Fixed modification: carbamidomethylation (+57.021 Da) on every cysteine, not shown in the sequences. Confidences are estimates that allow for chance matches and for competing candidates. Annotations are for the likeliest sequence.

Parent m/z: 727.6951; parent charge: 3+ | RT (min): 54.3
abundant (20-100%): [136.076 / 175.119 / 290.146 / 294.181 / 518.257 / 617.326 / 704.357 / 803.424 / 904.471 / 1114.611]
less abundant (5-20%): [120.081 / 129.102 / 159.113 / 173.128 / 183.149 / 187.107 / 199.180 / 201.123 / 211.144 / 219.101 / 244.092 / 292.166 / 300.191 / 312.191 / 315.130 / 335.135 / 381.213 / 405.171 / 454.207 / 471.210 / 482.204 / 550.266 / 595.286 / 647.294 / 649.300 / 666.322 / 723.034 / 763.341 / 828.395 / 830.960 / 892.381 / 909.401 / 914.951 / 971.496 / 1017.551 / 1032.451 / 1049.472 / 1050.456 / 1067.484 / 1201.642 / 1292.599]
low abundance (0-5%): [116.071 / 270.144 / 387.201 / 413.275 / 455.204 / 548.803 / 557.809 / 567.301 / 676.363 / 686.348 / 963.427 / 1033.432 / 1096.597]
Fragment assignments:
175.119: y1
290.146: y2
405.171: y3
518.257: y4
617.326: y5
704.357: y6
803.424: y7
904.471: y8
1017.551: y9
1114.611: y10
557.809: y10^2
1201.642: y11
335.135: b3
482.204: b4
595.286: b5
666.322: b6
909.401: b8
1067.484: b10
686.348: y6-H2O
1096.597: y10-H2O
548.803: y10-H2O^2
649.300: b6-NH3
763.341: b7-NH3
892.381: b8-NH3
963.427: b9-NH3
1049.472: b10-H2O
1050.456: b10-NH3
454.207: a4
159.113: int. VS-CO
173.128: int. TV-CO
183.149: int. PL-CO
187.107: int. VS
201.123: int. TV
211.144: int. PL
244.092: int. NE
294.181: int. PLT-H2O
300.191: int. SVI
312.191: int. PLT
315.130: int. ANE
120.081: imm F
136.076: imm Y
Call: YGNFLANEASPLTVSVIDDR (very high)
Modifications: none
Precursor mass error: -5.3 ppm
Bond coverage: 16 of 19
Source protein: V-type proton ATPase subunit d 1 (ATP6V0D1, P61421)
Residues: 54-73
Species: Homo sapiens
Measured neutral mass: 2180.063 Da

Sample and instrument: Sampled organism(s): Homo sapiens. Precursor fragmentation: HCD.